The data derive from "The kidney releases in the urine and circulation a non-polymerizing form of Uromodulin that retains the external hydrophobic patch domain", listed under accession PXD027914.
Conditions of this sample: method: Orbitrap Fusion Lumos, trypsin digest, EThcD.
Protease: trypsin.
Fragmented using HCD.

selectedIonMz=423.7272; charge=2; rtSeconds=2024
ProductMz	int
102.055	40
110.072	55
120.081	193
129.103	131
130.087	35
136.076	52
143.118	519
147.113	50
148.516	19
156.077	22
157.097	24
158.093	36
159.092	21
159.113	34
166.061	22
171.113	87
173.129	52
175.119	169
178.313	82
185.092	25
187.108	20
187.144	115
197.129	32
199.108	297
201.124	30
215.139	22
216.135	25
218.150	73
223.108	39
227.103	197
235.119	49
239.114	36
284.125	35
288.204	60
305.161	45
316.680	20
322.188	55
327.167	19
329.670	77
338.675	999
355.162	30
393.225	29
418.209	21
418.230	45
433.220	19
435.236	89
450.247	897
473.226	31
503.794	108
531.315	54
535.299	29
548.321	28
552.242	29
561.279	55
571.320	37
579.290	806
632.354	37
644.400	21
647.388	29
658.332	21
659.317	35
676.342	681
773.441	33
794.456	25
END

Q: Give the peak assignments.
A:
- 175.12: y1
- 322.19: y2
- 393.23: y3
- 450.25: y4
- 579.29: y5
- 676.34: y6
- 338.68: y6++
- 171.11: b2
- 158.09: y1-NH3
- 305.16: y2-NH3
- 433.22: y4-NH3
- 561.28: y5-H2O
- 658.33: y6-H2O
- 659.32: y6-NH3
- 329.67: y6-H2O++
- 143.12: a2
- 199.11: int. PE-CO
- 227.10: int. PE
- 284.13: int. PEG
- 355.16: int. PEGA
- 102.06: imm(E)
- 120.08: imm(F)

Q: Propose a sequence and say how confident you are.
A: {"GLPEGAFR": 0.99}

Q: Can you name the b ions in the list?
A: b2.

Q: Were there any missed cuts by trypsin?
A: Zero.